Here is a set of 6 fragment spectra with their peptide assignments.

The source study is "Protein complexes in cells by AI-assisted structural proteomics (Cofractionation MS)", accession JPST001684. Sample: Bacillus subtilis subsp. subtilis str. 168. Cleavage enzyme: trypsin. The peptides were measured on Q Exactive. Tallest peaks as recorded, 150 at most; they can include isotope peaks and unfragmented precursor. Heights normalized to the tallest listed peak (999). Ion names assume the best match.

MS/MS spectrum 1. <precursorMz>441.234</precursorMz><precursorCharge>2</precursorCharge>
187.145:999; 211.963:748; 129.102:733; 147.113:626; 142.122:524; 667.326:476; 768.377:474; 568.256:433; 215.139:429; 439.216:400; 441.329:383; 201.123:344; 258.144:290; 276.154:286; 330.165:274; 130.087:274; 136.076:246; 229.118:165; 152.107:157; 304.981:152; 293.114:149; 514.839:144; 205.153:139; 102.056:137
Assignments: 147.11 = y1 +K; 276.15 = y2 +E; 439.22 = y3 +Y; 568.26 = y4 +E; 667.33 = y5 +V; 768.38 = y6 +T; 215.14 = b2 +IT; 129.10 = y1-H2O; 130.09 = y1-NH3; 258.14 = y2-H2O; 187.15 = a2; 201.12 = internal TV; 229.12 = internal VE; 293.11 = internal EY; 330.17 = internal TVE; 102.06 = Imm-E; 136.08 = Imm-Y
Peptide: ITVEYEK (confident)

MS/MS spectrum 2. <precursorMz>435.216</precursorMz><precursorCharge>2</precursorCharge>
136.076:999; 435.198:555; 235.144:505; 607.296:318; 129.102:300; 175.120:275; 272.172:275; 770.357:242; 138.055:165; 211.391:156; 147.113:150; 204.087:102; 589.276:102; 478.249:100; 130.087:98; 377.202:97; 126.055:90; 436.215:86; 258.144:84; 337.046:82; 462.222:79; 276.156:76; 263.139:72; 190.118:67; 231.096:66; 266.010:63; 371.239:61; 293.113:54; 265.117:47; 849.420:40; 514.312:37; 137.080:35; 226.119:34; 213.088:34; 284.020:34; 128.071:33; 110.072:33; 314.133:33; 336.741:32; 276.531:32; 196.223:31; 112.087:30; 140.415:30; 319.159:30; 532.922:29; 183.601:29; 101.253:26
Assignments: 147.11 = y1 +K; 276.16 = y2 +E; 377.20 = y3 +T; 478.25 = y4 +T; 607.30 = y5 +E; 770.36 = y6 +Y; 263.14 = b2 +VY; 129.10 = y1-H2O; 130.09 = y1-NH3; 258.14 = y2-H2O; 589.28 = y5-H2O; 235.14 = a2; 213.09 = internal ET-H2O; 231.10 = internal ET; 265.12 = internal YE-CO; 293.11 = internal YE; 136.08 = Imm-Y; 137.08 = Imm-Y iso1
Peptide: VYETTEK (confident)

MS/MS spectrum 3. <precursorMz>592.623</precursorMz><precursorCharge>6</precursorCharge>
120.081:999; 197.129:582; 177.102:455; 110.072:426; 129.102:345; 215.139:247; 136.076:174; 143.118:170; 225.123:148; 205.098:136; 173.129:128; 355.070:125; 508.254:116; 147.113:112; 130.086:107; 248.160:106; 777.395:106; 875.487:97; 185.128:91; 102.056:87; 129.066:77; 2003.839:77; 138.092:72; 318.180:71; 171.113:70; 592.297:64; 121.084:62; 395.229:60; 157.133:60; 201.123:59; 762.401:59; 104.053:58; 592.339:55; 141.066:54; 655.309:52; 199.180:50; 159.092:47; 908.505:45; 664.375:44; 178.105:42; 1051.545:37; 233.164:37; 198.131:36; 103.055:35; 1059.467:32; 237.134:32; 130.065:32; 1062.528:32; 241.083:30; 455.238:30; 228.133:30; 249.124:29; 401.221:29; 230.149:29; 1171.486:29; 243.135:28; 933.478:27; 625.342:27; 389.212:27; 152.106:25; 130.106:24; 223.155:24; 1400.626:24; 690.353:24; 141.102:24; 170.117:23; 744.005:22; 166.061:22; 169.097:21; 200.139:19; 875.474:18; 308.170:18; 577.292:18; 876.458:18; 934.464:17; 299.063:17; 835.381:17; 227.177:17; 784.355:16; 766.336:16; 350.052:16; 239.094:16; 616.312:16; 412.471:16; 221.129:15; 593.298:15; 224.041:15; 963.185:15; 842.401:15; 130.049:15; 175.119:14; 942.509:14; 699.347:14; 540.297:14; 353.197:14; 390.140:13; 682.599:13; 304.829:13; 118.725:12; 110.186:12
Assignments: 147.11 = y1 +K; 248.16 = y2 +T; 395.23 = y3 +F; 655.31 = y5 +EM; 784.36 = y6 +E; 1171.49 = y9 +EEE; 1400.63 = y11 +TK; 766.34 = y12(2+) +M; 2003.84 = y16; 744.01 = y18(3+) +LL; 243.14 = b2 +EL; 129.10 = y1-H2O; 130.09 = y1-NH3; 230.15 = y2-H2O; 508.25 = y4-H2O; 225.12 = b2-H2O; 875.47 = b16-H2O(2+); 102.06 = a1; 215.14 = a2; 143.12 = internal LG-CO; 157.13 = internal LA-CO; 171.11 = internal LG; 177.10 = internal GF-CO; 185.13 = internal LA; 199.18 = internal LL-CO; 205.10 = internal GF; 221.13 = internal FT-CO; 227.18 = internal LL; 237.13 = internal VH; 249.12 = internal FT; 308.17 = internal AVH; 318.18 = internal LGF; 455.24 = internal HGFL; 104.05 = Imm-M; 110.07 = Imm-H; 120.08 = Imm-F; 136.08 = Imm-Y; 121.08 = Imm-F iso1; 178.11 = internal GF-CO iso1
Peptide: ELGFLAVHGFLHLLGYDHMTKEEEEEMFTK (probable)

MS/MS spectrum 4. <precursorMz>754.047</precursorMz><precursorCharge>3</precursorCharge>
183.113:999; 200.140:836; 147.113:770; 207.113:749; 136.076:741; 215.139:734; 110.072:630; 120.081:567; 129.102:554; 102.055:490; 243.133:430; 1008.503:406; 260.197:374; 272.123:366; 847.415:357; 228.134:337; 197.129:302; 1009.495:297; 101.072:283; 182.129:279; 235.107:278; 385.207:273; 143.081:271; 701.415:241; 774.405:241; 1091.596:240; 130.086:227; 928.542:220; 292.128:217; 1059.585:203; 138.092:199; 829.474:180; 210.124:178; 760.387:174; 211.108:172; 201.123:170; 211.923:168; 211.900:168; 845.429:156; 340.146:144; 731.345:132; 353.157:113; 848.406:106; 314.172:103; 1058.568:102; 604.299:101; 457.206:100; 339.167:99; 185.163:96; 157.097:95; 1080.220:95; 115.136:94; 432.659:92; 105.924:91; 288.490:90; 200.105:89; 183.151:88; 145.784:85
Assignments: 147.11 = y1 +K; 260.20 = y2 +I; 701.42 = y6; 829.47 = y7 +Q; 928.54 = y8 +V; 1091.60 = y9 +Y; 845.43 = y15(2+); 228.13 = b2 +QV; 129.10 = y1-H2O; 130.09 = y1-NH3; 1008.50 = y18-NH3(2+); 210.12 = b2-H2O; 211.11 = b2-NH3; 339.17 = b3-H2O; 340.15 = b3-NH3; 101.07 = a1; 200.14 = a2; 353.16 = internal AGHS; 457.21 = internal QAQE; 102.06 = Imm-E; 110.07 = Imm-H; 136.08 = Imm-Y
Peptide: QVELTDAGHSMYVQAQEIIK (probable)

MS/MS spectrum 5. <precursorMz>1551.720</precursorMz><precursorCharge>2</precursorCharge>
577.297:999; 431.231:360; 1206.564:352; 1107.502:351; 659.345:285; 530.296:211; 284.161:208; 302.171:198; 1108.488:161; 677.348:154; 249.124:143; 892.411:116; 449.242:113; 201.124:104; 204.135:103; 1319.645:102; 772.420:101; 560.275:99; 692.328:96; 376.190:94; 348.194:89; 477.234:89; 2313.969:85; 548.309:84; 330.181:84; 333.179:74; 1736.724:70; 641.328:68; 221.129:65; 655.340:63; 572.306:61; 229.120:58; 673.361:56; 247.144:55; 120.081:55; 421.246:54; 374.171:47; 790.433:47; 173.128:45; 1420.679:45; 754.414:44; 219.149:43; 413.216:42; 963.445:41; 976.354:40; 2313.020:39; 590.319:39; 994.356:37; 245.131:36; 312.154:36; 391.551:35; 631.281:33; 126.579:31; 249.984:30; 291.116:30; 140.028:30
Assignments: 204.14 = y2 +GK; 333.18 = y3 +E; 577.30 = y5 +PF; 692.33 = y6 +D; 892.41 = y8 +EA; 963.45 = y9 +A; 1107.50 = y11 +GS; 1206.56 = y12 +V; 1319.65 = y13 +I; 1420.68 = y14 +T; 1108.49 = y21(2+); 2313.02 = y22 +P; 201.12 = b2 +TV; 302.17 = b3 +T; 449.24 = b4 +F; 548.31 = b5 +V; 677.35 = b6 +E; 790.43 = b7 +L; 560.28 = y5-NH3; 284.16 = b3-H2O; 431.23 = b4-H2O; 530.30 = b5-H2O; 659.35 = b6-H2O; 772.42 = b7-H2O; 173.13 = a2; 421.25 = a4; 219.15 = internal FV-CO; 221.13 = internal TF-CO; 229.12 = internal VE; 245.13 = internal PF; 247.14 = internal FV; 249.12 = internal TF; 330.18 = internal VTF-H2O; 348.19 = internal VTF; 374.17 = internal PFE; 376.19 = internal FVE; 477.23 = internal TFVE; 120.08 = Imm-F
Peptide: TVTFVELPDGDEESYTIVGSAEADPFEGK (confident)

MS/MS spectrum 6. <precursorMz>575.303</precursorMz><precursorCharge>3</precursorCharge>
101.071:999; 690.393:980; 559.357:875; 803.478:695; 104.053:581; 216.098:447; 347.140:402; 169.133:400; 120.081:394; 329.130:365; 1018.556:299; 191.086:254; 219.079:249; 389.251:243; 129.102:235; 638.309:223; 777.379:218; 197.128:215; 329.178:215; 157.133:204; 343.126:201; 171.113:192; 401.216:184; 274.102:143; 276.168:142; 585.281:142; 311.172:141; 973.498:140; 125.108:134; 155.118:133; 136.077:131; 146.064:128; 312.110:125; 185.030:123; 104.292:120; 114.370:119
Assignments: 401.22 = y3 +PER; 777.38 = y6 +NYV; 973.50 = y8 +PV; 312.11 = b2 +C[+71.0371]H; 638.31 = b5 +VNL; 136.08 = Imm-Y
Peptide: C[+71.0371]HVNLIPVNYVPER (probable)